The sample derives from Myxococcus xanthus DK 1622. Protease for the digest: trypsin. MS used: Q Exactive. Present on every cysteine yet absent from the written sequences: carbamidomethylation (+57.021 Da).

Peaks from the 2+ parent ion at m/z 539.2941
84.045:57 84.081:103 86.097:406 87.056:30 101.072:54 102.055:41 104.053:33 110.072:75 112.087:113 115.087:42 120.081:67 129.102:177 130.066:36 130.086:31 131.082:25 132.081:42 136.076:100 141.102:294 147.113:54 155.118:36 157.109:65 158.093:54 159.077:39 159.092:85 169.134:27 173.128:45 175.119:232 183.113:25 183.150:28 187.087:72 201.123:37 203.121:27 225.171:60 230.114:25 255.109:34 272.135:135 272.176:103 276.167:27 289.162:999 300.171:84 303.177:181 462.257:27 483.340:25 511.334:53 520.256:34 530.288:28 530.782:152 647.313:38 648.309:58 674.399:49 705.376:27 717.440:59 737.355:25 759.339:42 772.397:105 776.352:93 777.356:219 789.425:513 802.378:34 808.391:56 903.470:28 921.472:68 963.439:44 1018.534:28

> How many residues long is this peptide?
Peptide length = 9 residues.

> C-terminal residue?
Residue: arginine (R).

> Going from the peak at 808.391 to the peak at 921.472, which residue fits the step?
The spacing comes out at 113.081. That corresponds to leucine or isoleucine (L/I), residue mass 113.084.

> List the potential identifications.
RLAGIYDNR (confidence 99%)

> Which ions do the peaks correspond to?
289.162	y2
789.425	b7
86.097	imm. L/I
175.119	y1
530.782	p-NH3++
272.135	y2-NH3
112.087	imm. R-NH3
772.397	b7-NH3
136.076	imm. Y
921.472	y8
157.109	y1-H2O
808.391	y7
158.093	y1-NH3
511.334	b5
674.399	b6
87.056	imm. N
530.288	p-H2O++
903.470	b8
483.340	a5
737.355	y6

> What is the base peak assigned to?
m/z 289.162, ion y2, the last 2 residues (NR), charge 1+.

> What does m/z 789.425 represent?
Ion: b7. m/z: 789.425. Corresponds to the first 7 residues (RLAGIYD), charge 1+.